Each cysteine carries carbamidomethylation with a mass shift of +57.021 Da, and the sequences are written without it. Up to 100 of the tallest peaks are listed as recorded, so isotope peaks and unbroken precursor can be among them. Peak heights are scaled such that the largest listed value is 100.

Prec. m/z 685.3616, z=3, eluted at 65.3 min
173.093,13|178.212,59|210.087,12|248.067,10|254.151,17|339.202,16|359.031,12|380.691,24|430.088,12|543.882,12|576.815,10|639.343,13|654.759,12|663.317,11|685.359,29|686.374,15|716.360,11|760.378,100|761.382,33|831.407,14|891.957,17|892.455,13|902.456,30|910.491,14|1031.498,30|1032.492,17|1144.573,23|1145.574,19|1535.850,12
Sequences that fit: {"ATVPLQSNVIEAAPDMK(gg)R": 0.90}
PTMs: a diglycine remnant of ubiquitin on K17; Theoretical neutral mass: 2053.0626 Da; Mass error: +0.2 ppm; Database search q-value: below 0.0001; Organism: Homo sapiens; Order not shown by the fragments: A1-T2, P4-V9, D15-R18
Annotation: 173.09 b2, 254.15 b3-H2O, 339.20 internal PLQ, 380.69 y5++, 639.34 internal PLQSNV, 663.32 y4, 685.36 p+++, 760.38 y5, 761.38 y5 isotope, 831.41 y6, 891.96 y15++, 892.46 y15++ isotope, 902.46 y7, 910.49 b9, 1031.50 y8, 1144.57 y9, 1145.57 y9 isotope

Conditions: In terms of species, the sample is from Homo sapiens. Conditions of this sample: strain: HEK293T; material: cells; genotype: mysterin RING finger and RZ finger mutant (H4014N/H4509A) overexpression; extract: K-ε-GG ubiquitin remnant peptide enrichment. The protease here was trypsin. For these measurements the instrument was Orbitrap Fusion Lumos and fragmentation was done by HCD.